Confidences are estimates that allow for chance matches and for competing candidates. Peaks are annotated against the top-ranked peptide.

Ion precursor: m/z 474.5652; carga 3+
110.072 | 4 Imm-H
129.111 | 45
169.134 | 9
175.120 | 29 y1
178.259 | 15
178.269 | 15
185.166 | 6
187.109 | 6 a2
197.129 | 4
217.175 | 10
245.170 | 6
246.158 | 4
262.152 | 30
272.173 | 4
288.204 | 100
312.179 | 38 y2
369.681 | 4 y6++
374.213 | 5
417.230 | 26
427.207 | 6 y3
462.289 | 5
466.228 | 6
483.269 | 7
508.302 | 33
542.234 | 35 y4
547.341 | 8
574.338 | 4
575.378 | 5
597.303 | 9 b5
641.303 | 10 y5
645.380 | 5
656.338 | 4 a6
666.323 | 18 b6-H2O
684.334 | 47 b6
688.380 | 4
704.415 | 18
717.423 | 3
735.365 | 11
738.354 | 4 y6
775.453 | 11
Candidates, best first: {"DVRPESPVN(deam)DHR": "99%"}
Formula: C58H92N20O22
Mass error: +3.0 ppm
Backbone bonds with an ion: 7 of 11
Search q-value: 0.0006
Protein: Hypothetical conserved protein (RHE_CH03907, Q2K3D3)
Species: Rhizobium etli
Neutral mass: 1420.674 Da
Residues whose order the peaks leave open: D1-E5

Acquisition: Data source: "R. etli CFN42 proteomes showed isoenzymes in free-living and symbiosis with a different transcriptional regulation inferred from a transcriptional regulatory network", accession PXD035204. Source organism: Rhizobium etli CFN 42. Recorded for this sample: strain: CFN42; material: bacteroids from root nodules; setting: symbiosis with Phaseolus vulgaris; time: 18 days post-inoculation. Digestion of the proteins employed trypsin. The fragmentation method was HCD, and the measurements were made on LTQ.